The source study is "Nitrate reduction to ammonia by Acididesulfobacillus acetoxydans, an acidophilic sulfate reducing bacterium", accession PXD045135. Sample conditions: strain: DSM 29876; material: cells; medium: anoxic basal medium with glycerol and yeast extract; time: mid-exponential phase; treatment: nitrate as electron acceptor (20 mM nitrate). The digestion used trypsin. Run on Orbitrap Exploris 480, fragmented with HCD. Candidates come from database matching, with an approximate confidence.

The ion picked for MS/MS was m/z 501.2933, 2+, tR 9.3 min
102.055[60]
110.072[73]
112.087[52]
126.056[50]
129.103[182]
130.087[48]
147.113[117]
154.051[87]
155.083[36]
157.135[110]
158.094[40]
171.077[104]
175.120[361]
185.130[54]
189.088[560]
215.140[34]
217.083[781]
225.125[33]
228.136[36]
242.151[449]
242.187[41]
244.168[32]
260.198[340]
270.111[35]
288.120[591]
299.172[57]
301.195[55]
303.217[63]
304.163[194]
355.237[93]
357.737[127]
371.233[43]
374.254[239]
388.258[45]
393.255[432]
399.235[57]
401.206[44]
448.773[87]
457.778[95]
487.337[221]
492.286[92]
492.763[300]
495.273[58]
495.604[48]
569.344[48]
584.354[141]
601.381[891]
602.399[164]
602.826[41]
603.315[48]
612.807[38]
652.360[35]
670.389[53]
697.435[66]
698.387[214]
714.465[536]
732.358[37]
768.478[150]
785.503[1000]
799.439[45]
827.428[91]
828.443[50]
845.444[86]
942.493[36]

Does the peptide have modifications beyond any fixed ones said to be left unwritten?
Nope.

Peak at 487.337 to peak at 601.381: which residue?
Measured gap 114.044 versus residue mass 114.043: a match to asparagine (N).

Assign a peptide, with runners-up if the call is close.
SEALNLAKR (confidence 99%)

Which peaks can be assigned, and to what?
{"785.503": "y7", "601.381": "y5", "217.083": "b2", "288.120": "b3", "189.088": "a2", "714.465": "y6", "393.255": "y7^2", "175.120": "y1", "374.254": "y3", "487.337": "y4", "768.478": "y7-NH3", "584.354": "y5-NH3", "357.737": "y6^2", "157.135": "internal AL-CO", "457.778": "y8^2", "492.286": "parent-H2O^2", "448.773": "y8-H2O^2", "697.435": "y6-NH3", "303.217": "y2", "102.055": "imm(E)", "299.172": "internal ALN", "301.195": "y5^2", "185.130": "internal AL", "112.087": "imm(R-NH3)", "401.206": "b4", "158.094": "y1-NH3", "228.136": "internal LN", "270.111": "b3-H2O"}
Likely interfering peptide: RLEGLEER (2+, m/z 501.27): y2 304.163, b3 399.235, b5 569.344, y5 603.315, b6 698.387, y6 732.358, b7 827.428, y7 845.444